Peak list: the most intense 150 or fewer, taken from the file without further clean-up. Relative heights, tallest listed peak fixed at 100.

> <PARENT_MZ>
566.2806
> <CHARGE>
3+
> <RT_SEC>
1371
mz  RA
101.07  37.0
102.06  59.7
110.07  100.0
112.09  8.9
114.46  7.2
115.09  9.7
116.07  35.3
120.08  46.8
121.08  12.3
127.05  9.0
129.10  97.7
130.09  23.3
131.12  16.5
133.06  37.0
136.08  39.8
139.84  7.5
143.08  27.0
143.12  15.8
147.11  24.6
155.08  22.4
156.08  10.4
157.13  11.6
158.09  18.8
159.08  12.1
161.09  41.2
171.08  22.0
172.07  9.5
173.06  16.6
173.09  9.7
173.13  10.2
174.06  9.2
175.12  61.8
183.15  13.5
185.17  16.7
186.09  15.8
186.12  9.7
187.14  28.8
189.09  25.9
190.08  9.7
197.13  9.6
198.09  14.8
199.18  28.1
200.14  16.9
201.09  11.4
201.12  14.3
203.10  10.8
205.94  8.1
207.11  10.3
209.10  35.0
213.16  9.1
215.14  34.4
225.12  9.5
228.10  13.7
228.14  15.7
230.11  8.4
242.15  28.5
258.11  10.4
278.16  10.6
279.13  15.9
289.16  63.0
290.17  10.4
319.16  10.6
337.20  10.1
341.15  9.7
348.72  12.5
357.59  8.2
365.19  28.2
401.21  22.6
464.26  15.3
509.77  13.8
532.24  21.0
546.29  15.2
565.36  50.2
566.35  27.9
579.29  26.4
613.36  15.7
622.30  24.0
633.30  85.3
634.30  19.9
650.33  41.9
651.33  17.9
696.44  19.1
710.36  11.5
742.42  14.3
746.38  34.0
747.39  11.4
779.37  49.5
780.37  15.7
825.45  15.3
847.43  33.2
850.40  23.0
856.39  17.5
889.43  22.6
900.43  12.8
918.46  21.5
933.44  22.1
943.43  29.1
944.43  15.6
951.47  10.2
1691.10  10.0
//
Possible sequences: unidentified
Observed mass: 1695.820 Da

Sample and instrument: The sample was digested using trypsin. Mass spectrometer Q Exactive HF, fragmentation HCD.